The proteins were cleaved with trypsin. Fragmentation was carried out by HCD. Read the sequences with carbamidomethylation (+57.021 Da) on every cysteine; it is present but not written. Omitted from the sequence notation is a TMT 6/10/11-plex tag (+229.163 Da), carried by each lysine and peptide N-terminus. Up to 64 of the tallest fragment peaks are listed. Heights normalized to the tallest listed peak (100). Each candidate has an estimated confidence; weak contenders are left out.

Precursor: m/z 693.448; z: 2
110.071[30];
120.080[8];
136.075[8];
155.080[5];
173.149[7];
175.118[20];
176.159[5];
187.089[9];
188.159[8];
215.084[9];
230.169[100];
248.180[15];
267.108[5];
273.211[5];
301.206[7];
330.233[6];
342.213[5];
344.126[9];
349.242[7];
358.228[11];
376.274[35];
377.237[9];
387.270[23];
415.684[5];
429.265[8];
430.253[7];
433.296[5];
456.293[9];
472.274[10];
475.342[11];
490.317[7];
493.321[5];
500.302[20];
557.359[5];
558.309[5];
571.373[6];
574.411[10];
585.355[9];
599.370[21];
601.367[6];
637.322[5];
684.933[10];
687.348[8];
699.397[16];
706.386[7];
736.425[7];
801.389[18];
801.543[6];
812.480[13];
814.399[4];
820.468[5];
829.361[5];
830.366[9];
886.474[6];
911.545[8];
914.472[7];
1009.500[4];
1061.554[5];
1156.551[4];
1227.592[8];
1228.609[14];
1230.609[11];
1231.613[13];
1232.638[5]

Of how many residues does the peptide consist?
8 residues long.

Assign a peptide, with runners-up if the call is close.
QNINIVVK
Probability: 99%

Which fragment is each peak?
230.169 -> intact tag; 376.274 -> y1; 699.397 -> b4; 812.480 -> b5; 358.228 -> b1; 475.342 -> y2; 472.274 -> b2; 574.411 -> y3; 684.933 -> parent-NH3^2+; 585.355 -> b3; 911.545 -> b6; 330.233 -> a1; 801.543 -> y5; 557.359 -> a3

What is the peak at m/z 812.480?
m/z 812.480 is identified as b5, representing the first 5 residues (QNINI), charge 1+.

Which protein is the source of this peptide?
Intermembrane lipid transfer protein VPS13C (Vps13c, Q8BX70, Mus musculus), residues 2186 to 2193.

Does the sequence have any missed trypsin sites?
Count: 0.

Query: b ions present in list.
b1, b2, b3, b4, b5 and b6.